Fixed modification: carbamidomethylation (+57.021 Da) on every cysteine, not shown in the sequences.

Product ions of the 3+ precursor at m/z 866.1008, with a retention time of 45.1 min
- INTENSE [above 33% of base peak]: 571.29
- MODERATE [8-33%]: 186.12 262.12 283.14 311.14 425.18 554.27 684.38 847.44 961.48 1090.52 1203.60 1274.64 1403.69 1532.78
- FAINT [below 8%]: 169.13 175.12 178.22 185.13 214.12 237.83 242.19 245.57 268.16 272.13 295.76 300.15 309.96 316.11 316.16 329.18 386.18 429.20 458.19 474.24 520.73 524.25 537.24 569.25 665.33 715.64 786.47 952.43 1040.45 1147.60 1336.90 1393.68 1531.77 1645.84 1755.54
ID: YFNVEDALIKEAIENYIPANNR - 99%
PTMs: none; Formula: C117H178N30O37; Error: -6.3 ppm; Share of listed intensity explained: 82%; Cleavages seen: 15 of 21; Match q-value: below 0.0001; Protein's organism: Flavobacterium johnsoniae; Observed mass: 2595.281 Da
Peaks accounted for: y1 at 175.12, int. AL at 185.13, int. NV-CO at 186.12, int. NV at 214.12, int. IK at 242.19, int. FN at 262.12, y2-NH3 at 272.13, a2 at 283.14, int. DAL at 300.15, b2 at 311.14, int. EDA at 316.11, int. KEA at 329.18, y3-NH3 at 386.18, b3 at 425.18, int. EDAL at 429.20, int. NVED at 458.19, y4 at 474.24, b4 at 524.25, y5-NH3 at 554.27, y5 at 571.29, y6 at 684.38, y7 at 847.44, b8 at 952.43, y8 at 961.48, y9 at 1090.52, y10 at 1203.60, y11 at 1274.64, b12 at 1393.68, y12 at 1403.69, y13 at 1531.77, y13 isotope at 1532.78

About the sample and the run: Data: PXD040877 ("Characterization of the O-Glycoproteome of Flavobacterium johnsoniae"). The sample originates from Flavobacterium johnsoniae UW101. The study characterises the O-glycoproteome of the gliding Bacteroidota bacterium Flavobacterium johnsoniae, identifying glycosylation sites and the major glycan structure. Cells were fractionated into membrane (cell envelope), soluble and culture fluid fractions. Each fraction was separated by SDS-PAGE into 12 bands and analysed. Recorded for this sample: strain: UW101; material: soluble fraction; extract: SDS-PAGE gel bands, trypsin digest. The proteins underwent trypsin digestion. MS used: Orbitrap Fusion Lumos.